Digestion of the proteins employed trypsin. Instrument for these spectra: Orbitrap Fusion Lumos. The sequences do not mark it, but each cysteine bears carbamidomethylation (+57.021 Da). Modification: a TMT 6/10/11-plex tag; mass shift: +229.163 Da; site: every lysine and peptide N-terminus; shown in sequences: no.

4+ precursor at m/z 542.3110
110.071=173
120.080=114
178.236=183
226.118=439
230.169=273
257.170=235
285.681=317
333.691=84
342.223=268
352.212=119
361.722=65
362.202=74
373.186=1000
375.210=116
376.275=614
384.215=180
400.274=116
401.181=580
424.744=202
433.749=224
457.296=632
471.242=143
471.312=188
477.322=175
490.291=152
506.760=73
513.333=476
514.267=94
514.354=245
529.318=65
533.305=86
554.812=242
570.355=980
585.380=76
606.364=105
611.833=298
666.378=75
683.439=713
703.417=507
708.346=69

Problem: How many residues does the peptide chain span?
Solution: Number of residues: 15.

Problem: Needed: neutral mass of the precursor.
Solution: 2165.215 Da, from (m/z − 1.00728) × 4.

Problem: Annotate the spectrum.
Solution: 376.275 -> y_1, 703.417 -> y_4, 611.833 -> b_9++, 230.169 -> cleaved tag, 554.812 -> b_8++, 433.749 -> b_6++, 424.744 -> b_6-H2O++, 384.215 -> b_5++, 477.322 -> y_2, 110.071 -> imm. H, 490.291 -> b_7++, 352.212 -> y_4++, 375.210 -> b_5-H2O++, 606.364 -> y_3, 333.691 -> b_4++, 666.378 -> b_4, 529.318 -> b_3

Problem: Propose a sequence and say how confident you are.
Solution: DAIHTVIENLQPETK (confident)

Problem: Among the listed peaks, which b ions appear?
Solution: b3, b4, b5, b6, b7, b8 and b9.

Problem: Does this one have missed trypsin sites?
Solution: Zero.

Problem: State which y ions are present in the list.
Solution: y1, y2, y3 and y4.

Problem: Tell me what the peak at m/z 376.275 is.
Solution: That peak, m/z 376.275, is y_1: the last residue (K), charge 1+.